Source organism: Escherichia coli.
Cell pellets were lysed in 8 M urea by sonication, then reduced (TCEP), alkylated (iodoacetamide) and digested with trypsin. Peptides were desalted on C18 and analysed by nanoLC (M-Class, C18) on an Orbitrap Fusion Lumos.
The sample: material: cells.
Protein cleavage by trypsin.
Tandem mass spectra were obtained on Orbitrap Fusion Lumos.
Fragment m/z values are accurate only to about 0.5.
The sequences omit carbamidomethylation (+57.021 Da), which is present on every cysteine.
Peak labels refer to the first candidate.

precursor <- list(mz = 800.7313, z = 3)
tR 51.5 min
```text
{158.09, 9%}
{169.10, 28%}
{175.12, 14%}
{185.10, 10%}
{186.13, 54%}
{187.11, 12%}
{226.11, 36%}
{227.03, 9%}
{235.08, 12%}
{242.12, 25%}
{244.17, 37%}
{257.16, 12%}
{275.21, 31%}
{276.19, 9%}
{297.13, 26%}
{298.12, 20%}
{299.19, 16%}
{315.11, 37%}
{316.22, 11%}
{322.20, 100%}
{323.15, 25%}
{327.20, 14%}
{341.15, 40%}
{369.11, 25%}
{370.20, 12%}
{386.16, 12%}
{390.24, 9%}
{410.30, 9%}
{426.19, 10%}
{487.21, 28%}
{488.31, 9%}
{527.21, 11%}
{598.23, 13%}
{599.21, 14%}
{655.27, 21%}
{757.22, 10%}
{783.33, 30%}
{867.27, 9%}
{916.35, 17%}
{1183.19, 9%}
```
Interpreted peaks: 275.21 (y2) | 390.24 (y3) | 487.21 (y4) | 244.17 (y4²⁺) | 916.35 (y8) | 186.13 (b2) | 315.11 (b3) | 386.16 (b4) | 257.16 (y2-H2O) | 598.23 (y5-NH3) | 169.10 (b2-NH3) | 297.13 (b3-H2O) | 369.11 (b4-NH3) | 158.09 (a2) | 488.31 (y4+i)
Potential peptides:
#1 ANEAYLQGQLGNPKGEDQPN[Deamidated]KK - good, 85%
#2 something else - speculative, 15%
Modifications: deamidation on N20
Formula: C102H162N30O37
Mass error: +0.1 ppm
Share of listed intensity explained: 42%
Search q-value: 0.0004
From protein: Fructose-bisphosphate aldolase class 2 (fbaA, P0AB72)
Protein positions: 306-327
Measured neutral mass: 2399.172 Da
Order not shown by the fragments: A1-N2, Y5-K14, G15-Q18